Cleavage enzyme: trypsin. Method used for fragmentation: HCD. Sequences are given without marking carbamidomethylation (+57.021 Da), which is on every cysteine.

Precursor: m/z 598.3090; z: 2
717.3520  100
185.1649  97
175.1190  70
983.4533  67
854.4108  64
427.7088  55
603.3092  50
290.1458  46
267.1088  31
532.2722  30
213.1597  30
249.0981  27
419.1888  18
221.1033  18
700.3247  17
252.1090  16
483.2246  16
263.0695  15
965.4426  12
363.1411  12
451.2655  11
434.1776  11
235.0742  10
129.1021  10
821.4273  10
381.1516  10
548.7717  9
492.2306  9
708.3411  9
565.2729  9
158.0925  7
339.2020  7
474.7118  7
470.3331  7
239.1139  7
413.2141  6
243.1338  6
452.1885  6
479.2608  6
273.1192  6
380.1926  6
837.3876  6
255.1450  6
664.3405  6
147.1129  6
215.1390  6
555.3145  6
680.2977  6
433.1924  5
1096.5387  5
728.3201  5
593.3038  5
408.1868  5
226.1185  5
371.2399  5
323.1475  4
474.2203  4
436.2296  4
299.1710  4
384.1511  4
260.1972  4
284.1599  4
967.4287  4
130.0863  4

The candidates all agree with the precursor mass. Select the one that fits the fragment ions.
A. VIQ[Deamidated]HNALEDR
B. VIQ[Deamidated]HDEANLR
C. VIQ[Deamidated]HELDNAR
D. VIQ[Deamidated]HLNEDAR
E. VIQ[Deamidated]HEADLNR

VIQ[Deamidated]HNALEDR, listed as A.

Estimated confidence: near certain, 99%
Marked peaks: y1-17 at 158.0925, y1 at 175.1190, a2 at 185.1649, b2 at 213.1597, int(IQ[Deamidated]-28) at 215.1390, int(Q[Deamidated]H-28) at 239.1139, int(IQ[Deamidated]) at 243.1338, int(HN) at 252.1090, int(Q[Deamidated]H) at 267.1088, y2-17 at 273.1192, y2 at 290.1458, int(NAL) at 299.1710, int(HNA) at 323.1475, int(IQ[Deamidated]H) at 380.1926, int(Q[Deamidated]HN) at 381.1516, y3 at 419.1888, y7^2 at 427.7088, int(HNAL) at 436.2296, a4 at 451.2655, int(Q[Deamidated]HNA) at 452.1885, b4 at 479.2608, y8-18^2 at 483.2246, y8^2 at 492.2306, y4 at 532.2722, y9^2 at 548.7717, b5 at 593.3038, y5 at 603.3092, b6 at 664.3405, y6-17 at 700.3247, y6 at 717.3520, y7-17 at 837.3876, y7 at 854.4108, y8-18 at 965.4426, y8 at 983.4533, y9 at 1096.5387